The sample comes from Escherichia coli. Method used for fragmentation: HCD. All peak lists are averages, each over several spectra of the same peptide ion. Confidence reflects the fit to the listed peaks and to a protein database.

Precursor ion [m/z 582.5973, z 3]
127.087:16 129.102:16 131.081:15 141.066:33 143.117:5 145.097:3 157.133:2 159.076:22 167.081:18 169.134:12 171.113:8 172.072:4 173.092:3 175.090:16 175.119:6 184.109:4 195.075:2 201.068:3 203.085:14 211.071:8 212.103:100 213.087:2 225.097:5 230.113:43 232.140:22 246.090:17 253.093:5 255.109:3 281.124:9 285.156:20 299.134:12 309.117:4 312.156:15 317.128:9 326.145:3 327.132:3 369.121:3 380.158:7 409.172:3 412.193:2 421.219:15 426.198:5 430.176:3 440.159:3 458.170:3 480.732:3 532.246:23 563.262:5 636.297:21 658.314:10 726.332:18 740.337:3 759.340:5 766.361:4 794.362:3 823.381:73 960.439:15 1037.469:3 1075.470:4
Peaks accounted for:
  175.119 y1+ +R
  232.140 y2+ +G
  532.246 y6+
  726.332 y7+ +H[+57.0215]
  823.381 y8+ +P
  412.193 y8++
  960.439 y9+ +H
  1075.470 y10+ +D
  794.362 y15++
  159.076 b2+ +GT
  230.113 b3+ +A
  141.066 b2-H2O+
  212.103 b3-H2O+
  458.170 b5-NH3+
  131.081 a2+
  145.097 internal TA-CO
  172.072 internal GGG
  173.092 internal TA
  175.090 internal AM-CO
  203.085 internal AM
  225.097 internal DH-CO
  246.090 internal MN
  253.093 internal DH
  312.156 internal PVD
  317.128 internal AMN
  426.198 internal NPVD
  740.337 internal PVDHPH[+57.0215]
Potential peptides:
#1 GTAMNPVDHPH[+57.0215]GGGEGR (95%)
Molecular formula: C70H108N26O25S
Theoretical neutral mass: 1744.7700 Da
Explained intensity: 67%
Protein: Large ribosomal subunit protein uL2 (rplB, P60422)
Position in protein: 222-238
Order not shown by the fragments: G1-T2, M4-V7, G12-E15